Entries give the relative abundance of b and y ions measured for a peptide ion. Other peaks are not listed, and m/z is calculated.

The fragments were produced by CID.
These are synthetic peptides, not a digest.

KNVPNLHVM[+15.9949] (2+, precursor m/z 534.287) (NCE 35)
> 166.053[8] = y1
> 220.137[1] = b4++
> 243.145[6] = b2
> 258.136[1] = y4++
> 265.122[13] = y2
> 277.158[3] = b5++
> 315.157[1] = y5++
> 342.214[23] = b3
> 363.684[3] = y6++
> 402.181[30] = y3
> 402.230[30] = b7++
> 413.218[1] = y7++
> 439.266[1] = b4
> 451.764[19] = b8++
> 470.239[6] = y8++
> 515.265[4] = y4
> 553.309[2] = b5
> 629.308[3] = y5
> 666.393[8] = b6
> 726.360[100] = y6
> 803.452[21] = b7
> 825.429[21] = y7
> 902.521[16] = b8
> 939.472[43] = y8

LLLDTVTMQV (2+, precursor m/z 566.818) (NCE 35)
> 227.175[7] = b2
> 246.145[14] = y2
> 340.259[10] = b3
> 377.185[14] = y3
> 455.286[10] = b4
> 478.233[70] = y4
> 556.334[12] = b5
> 577.301[6] = y5
> 655.403[100] = b6
> 678.349[5] = y6
> 756.450[15] = b7
> 793.376[3] = y7
> 887.491[20] = b8
> 906.460[6] = y8
> 1015.549[26] = b9
> 1019.544[1] = y9

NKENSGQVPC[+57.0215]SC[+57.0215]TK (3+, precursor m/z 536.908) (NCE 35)
> 243.145[3] = b2
> 248.115[1] = y4++
> 248.160[1] = y2
> 287.135[1] = b5++
> 315.646[1] = b6++
> 372.188[1] = b3
> 376.657[64] = y6++
> 379.675[11] = b7++
> 408.191[1] = y3
> 426.191[11] = y7++
> 429.209[50] = b8++
> 477.736[1] = b9++
> 486.231[2] = b4
> 490.220[2] = y8++
> 495.223[2] = y4
> 518.731[2] = y9++
> 557.751[1] = b10++
> 562.247[1] = y10++
> 573.263[1] = b5
> 601.267[1] = b11++
> 619.269[1] = y11++
> 630.284[2] = b6
> 655.254[2] = y5
> 681.282[1] = b12++
> 683.790[2] = y12++
> 731.806[3] = b13++
> 747.837[1] = y13++
> 752.307[100] = y6
> 758.343[17] = b7
> 851.375[5] = y7
> 857.411[33] = b8
> 979.434[1] = y8
> 1036.455[1] = y9

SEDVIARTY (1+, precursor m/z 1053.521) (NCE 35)
> 332.109[4] = b3
> 431.177[4] = b4
> 439.230[2] = y3
> 510.267[3] = y4
> 544.261[3] = b5
> 615.298[2] = b6
> 623.351[4] = y5
> 722.420[100] = y6
> 771.400[19] = b7
> 837.446[42] = y7
> 872.447[8] = b8
> 966.489[1] = y8

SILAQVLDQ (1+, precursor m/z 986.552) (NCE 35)
> 314.207[2] = b3
> 375.187[2] = y3
> 385.245[5] = b4
> 474.256[7] = y4
> 513.303[9] = b5
> 602.314[10] = y5
> 612.372[51] = b6
> 673.352[11] = y6
> 725.456[37] = b7
> 786.436[17] = y7
> 840.483[100] = b8
> 899.520[1] = y8

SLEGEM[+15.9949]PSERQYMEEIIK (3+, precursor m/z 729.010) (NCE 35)
> 260.197[1] = y2
> 316.187[1] = y5++
> 330.166[1] = b3
> 373.281[1] = y3
> 387.187[1] = b4
> 463.239[1] = y7++
> 502.324[1] = y4
> 516.230[2] = b5
> 527.268[1] = y8++
> 566.751[1] = b10++
> 605.318[3] = y9++
> 630.780[2] = b11++
> 631.366[2] = y5
> 663.265[6] = b6
> 669.840[4] = y10++
> 712.312[6] = b12++
> 713.356[4] = y11++
> 761.882[32] = y12++
> 762.407[32] = y6
> 835.400[14] = y13++
> 842.353[1] = b14++
> 847.350[2] = b8
> 899.921[7] = y14++
> 906.874[3] = b15++
> 925.470[3] = y7
> 928.432[52] = y15++
> 963.416[1] = b16++
> 976.393[1] = b9
> 992.953[100] = y16++
> 1019.958[2] = b17++
> 1049.495[1] = y17++
> 1053.529[1] = y8
> 1132.494[1] = b10
> 1209.630[1] = y9
> 1260.552[1] = b11
> 1338.672[1] = y10
> 1425.704[1] = y11

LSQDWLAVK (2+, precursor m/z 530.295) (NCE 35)
> 201.123[20] = b2
> 215.655[1] = y4++
> 246.181[14] = y2
> 308.694[1] = y5++
> 317.218[29] = y3
> 329.182[2] = b3
> 366.208[1] = y6++
> 430.237[100] = y7++
> 430.302[100] = y4
> 444.209[16] = b4
> 473.753[27] = y8++
> 616.382[28] = y5
> 630.288[7] = b5
> 731.409[64] = y6
> 743.372[13] = b6
> 814.409[13] = b7
> 859.467[98] = y7
> 913.478[26] = b8
> 946.499[37] = y8

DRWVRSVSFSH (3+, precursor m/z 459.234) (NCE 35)
> 136.571[1] = b2++
> 156.077[28] = y1
> 195.592[1] = y3++
> 229.611[1] = b3++
> 239.108[1] = y4++
> 243.109[4] = y2
> 272.135[4] = b2
> 279.145[1] = b4++
> 288.642[1] = y5++
> 332.158[1] = y6++
> 357.196[10] = b5++
> 390.177[3] = y3
> 400.712[5] = b6++
> 410.209[2] = y7++
> 450.246[8] = b7++
> 458.215[1] = b3
> 477.209[7] = y4
> 493.762[5] = b8++
> 557.283[4] = b4
> 567.296[17] = b9++
> 576.278[5] = y5
> 610.812[100] = b10++
> 663.310[6] = y6
> 713.384[1] = b5
> 800.416[1] = b6
> 819.411[1] = y7
> 899.485[1] = b7
> 918.479[1] = y8
> 986.517[1] = b8
> 1104.558[1] = y9
> 1133.585[1] = b9

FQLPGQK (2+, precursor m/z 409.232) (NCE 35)
> 147.113[1] = y1
> 215.126[1] = y4++
> 271.668[1] = y5++
> 275.171[1] = y2
> 276.134[63] = b2
> 332.193[2] = y3
> 335.698[2] = y6++
> 389.218[23] = b3
> 429.246[45] = y4
> 486.271[1] = b4
> 542.330[100] = y5
> 543.293[27] = b5
> 670.388[4] = y6
> 671.351[4] = b6

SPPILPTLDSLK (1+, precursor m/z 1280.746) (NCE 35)
> 395.229[2] = b4
> 462.256[3] = y4
> 508.313[13] = b5
> 575.340[5] = y5
> 605.366[1] = b6
> 676.388[2] = y6
> 706.413[3] = b7
> 773.440[100] = y7
> 819.497[13] = b8
> 886.524[40] = y8
> 934.524[17] = b9
> 999.608[14] = y9
> 1021.556[10] = b10
> 1096.661[74] = y10
> 1134.641[24] = b11
> 1193.714[12] = y11